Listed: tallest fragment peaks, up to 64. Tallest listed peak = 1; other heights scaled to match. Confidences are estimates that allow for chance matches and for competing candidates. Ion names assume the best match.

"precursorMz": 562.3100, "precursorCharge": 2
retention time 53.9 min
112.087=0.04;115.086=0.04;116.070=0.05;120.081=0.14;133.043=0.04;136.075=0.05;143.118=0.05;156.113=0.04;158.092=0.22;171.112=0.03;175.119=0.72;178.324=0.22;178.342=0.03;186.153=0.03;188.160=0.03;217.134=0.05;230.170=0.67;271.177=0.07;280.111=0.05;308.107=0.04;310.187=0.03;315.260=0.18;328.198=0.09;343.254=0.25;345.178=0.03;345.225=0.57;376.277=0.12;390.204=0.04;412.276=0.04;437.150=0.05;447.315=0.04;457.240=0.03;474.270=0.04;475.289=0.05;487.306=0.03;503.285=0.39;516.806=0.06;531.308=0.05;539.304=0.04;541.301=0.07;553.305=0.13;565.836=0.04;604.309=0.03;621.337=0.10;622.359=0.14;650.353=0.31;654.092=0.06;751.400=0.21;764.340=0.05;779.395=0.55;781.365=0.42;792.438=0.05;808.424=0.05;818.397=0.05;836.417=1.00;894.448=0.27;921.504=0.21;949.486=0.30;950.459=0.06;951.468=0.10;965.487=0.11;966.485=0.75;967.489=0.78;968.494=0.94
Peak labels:
mz,ion
175.119,y1 +R
345.225,y3 +GL
474.270,y4 +E
621.337,y5 +F
781.365,y6 +C(cam)
343.254,b1 +(tmt)-L
503.285,b2 +C(cam)
650.353,b3 +F
779.395,b4 +E
836.417,b5 +G
158.092,y1-NH3
271.177,y2-NH3
328.198,y3-NH3
457.240,y4-NH3
604.309,y5-NH3
764.340,y6-NH3
315.260,a1
475.289,a2
622.359,a3
751.400,a4
808.424,a5
553.305,parent-H2O++
143.118,int(GL-CO)
171.112,int(GL)
280.111,int(C(cam)F-CO)
308.107,int(C(cam)F)
437.150,int(C(cam)FE)
112.087,R-NH3 immonium
120.081,F immonium
133.043,C(cam) immonium
230.170,tag ion
Candidate peptides:
1) (tmt)-LC(cam)FEGLR, very strong, 99%
Calculated mass: 1122.6059 Da
Error: -0.4 ppm
Matched intensity: 58%
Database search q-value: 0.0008
Protein match: Plectin (PLEC, Q15149)
Observed mass: 1122.605 Da
Order taken from the database: none

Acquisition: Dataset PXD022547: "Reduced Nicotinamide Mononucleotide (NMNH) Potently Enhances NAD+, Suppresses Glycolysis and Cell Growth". Species: Homo sapiens. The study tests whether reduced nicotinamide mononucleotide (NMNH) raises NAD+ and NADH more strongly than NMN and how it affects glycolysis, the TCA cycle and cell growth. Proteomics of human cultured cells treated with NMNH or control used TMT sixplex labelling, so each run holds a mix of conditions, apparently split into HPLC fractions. Conditions of this sample: material: cultured cells. The proteins had been digested by trypsin. Acquisition details: instrument Orbitrap Fusion Lumos, fragmentation HCD.